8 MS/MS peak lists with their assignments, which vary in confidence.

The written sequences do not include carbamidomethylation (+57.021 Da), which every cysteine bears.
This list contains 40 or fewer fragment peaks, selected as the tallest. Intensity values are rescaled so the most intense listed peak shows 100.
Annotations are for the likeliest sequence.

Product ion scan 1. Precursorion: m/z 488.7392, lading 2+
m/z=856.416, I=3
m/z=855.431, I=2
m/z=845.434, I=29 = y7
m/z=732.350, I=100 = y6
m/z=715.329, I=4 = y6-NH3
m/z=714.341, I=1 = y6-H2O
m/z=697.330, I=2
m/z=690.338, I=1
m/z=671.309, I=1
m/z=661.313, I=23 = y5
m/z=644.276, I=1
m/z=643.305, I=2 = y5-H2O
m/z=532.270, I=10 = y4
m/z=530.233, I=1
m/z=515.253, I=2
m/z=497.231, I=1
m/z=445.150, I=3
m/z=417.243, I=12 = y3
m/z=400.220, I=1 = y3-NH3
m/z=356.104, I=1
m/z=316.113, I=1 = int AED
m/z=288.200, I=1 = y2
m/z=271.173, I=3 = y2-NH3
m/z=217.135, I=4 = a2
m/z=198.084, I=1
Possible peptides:
1. MLAEDELR: 99%
Theoretical neutral mass: 975.4695 Da
Matched intensity: 91%
Cleavages seen: 6 of 7

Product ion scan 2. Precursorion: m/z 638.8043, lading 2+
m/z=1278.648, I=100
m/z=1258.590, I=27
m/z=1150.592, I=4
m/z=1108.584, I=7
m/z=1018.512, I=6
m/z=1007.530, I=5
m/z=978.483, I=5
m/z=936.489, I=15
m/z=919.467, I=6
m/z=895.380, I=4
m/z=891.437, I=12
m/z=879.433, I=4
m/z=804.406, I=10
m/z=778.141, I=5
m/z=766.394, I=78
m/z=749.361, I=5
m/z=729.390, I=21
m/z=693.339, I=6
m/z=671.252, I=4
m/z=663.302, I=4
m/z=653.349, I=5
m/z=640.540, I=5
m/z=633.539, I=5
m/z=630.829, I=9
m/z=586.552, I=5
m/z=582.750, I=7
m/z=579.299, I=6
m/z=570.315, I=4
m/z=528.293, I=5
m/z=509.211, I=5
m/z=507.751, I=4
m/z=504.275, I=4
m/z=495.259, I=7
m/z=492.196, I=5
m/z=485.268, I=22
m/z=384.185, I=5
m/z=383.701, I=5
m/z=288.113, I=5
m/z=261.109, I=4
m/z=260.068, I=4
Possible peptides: no confident match

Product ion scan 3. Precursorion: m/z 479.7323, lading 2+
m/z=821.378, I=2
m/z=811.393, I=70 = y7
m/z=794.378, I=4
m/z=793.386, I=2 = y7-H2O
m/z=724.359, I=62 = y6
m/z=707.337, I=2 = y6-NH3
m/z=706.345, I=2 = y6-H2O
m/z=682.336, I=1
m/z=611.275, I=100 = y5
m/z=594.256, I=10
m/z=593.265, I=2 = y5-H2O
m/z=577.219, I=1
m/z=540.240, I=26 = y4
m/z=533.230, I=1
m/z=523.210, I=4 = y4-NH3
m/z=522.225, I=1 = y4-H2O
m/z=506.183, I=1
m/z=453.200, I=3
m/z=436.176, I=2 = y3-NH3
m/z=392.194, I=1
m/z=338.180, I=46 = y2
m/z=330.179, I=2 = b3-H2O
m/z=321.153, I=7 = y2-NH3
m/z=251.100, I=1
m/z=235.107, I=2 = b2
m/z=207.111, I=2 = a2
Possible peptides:
1. FSIASDYR: 98%
Theoretical neutral mass: 957.4556 Da
Matched intensity: 93%
Cleavages seen: 5 of 7
From protein: Serine (or cysteine) peptidase inhibitor, clade A, member 3K (Serpina3k, A0A0R4J0I1)

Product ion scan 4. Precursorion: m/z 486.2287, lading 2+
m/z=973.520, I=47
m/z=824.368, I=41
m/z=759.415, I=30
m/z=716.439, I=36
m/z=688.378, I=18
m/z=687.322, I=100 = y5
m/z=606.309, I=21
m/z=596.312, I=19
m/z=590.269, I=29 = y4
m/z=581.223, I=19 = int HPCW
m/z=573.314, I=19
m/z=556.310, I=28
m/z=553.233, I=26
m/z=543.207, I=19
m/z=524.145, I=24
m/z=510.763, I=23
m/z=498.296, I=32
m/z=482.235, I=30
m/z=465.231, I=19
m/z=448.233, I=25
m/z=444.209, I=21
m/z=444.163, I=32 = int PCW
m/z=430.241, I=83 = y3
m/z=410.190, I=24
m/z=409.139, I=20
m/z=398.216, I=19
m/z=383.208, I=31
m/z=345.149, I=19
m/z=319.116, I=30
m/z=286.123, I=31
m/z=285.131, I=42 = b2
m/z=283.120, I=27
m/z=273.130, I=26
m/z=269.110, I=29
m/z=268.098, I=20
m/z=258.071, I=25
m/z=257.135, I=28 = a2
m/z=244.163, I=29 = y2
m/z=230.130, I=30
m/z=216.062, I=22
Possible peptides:
1. FHPCWPK: 55%
2. another sequence or form: 45%

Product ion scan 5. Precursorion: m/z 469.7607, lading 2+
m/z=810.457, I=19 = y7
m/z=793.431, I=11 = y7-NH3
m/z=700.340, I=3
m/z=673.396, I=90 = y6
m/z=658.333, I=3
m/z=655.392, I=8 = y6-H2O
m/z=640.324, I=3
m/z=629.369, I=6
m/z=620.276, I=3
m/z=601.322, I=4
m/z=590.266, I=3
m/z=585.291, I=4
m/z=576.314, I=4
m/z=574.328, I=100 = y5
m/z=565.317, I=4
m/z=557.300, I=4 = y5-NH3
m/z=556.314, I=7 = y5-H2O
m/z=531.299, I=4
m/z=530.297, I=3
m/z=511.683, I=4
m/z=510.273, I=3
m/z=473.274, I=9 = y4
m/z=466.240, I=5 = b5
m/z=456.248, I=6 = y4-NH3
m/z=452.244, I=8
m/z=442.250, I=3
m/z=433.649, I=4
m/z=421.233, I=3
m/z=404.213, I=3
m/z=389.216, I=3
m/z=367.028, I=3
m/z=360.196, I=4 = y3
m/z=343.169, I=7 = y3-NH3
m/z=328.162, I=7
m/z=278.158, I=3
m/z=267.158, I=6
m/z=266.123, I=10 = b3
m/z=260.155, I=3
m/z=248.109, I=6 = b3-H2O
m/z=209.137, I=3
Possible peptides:
1. GAHVTINAR: 95%
Theoretical neutral mass: 937.5094 Da
Matched intensity: 74%
Cleavages seen: 5 of 8
From protein: Drebrin-like protein (Dbnl, Q62418)

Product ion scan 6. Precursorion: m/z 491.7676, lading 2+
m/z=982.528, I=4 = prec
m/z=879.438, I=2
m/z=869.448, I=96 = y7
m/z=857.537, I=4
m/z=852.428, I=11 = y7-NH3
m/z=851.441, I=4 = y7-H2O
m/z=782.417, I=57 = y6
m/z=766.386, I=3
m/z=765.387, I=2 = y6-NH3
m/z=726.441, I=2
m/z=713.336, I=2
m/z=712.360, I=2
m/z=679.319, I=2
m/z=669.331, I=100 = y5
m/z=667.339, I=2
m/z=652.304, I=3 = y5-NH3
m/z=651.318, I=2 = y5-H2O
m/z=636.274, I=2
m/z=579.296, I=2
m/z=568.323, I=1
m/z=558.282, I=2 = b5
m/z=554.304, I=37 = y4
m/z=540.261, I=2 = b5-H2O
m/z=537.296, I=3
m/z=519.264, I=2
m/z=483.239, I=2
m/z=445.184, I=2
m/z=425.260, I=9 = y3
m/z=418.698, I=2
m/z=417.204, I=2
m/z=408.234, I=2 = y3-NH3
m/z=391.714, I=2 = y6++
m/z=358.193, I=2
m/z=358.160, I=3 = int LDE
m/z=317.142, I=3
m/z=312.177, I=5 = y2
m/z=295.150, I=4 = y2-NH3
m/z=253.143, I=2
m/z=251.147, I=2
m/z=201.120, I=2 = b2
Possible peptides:
1. LSLDELHR: 95%
Theoretical neutral mass: 981.5243 Da
Matched intensity: 88%
Cleavages seen: 6 of 7
From protein: Sodium/potassium-transporting ATPase subunit alpha-1 (Atp1a1, Q8VDN2)

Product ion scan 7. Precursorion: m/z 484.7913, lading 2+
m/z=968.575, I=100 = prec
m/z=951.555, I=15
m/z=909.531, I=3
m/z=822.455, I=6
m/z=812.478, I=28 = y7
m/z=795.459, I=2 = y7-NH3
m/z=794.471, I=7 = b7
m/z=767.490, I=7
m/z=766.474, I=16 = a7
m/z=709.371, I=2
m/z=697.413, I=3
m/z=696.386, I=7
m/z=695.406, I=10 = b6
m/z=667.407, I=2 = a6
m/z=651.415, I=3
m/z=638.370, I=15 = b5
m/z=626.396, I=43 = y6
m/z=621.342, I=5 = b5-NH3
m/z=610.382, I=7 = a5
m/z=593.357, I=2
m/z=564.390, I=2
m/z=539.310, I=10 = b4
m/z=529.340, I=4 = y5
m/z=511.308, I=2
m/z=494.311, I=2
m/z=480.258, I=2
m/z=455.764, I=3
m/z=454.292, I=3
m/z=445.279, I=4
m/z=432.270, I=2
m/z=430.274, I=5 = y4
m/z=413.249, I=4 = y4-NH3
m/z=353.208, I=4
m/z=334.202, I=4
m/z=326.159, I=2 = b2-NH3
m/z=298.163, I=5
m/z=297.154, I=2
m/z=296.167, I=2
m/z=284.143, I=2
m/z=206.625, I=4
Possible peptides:
1. RWPVVGVR: 99%
Theoretical neutral mass: 967.5716 Da
Matched intensity: 74%
Cleavages seen: 7 of 7
From protein: Glycerol-3-phosphate dehydrogenase, mitochondrial (Gpd2, Q64521)

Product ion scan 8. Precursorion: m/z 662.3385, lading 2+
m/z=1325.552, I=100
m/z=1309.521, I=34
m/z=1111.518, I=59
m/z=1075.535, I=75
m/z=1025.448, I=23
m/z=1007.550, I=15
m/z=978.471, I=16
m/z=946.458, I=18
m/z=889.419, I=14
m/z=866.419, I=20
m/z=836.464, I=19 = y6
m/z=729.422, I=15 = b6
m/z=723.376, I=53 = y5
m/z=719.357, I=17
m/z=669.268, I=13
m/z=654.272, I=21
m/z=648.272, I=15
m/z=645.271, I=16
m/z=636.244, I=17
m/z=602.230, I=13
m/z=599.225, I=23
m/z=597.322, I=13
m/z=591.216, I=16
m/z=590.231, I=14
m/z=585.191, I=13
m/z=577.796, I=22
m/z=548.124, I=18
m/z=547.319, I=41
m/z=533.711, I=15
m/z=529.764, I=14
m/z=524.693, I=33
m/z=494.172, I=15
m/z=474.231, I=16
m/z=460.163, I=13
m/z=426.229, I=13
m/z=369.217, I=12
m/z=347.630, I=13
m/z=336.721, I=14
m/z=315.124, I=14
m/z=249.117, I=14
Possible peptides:
1. MLGWIKCLM(+15.99)R: 35%
2. another sequence or form: 65%

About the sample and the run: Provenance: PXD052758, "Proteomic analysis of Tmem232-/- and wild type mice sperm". The analysed material came from Mus musculus. enzyme=trypsin. Instrument = timsTOF Pro. Fragment peaks have been charge-reduced to 1+ wherever their charge could be determined.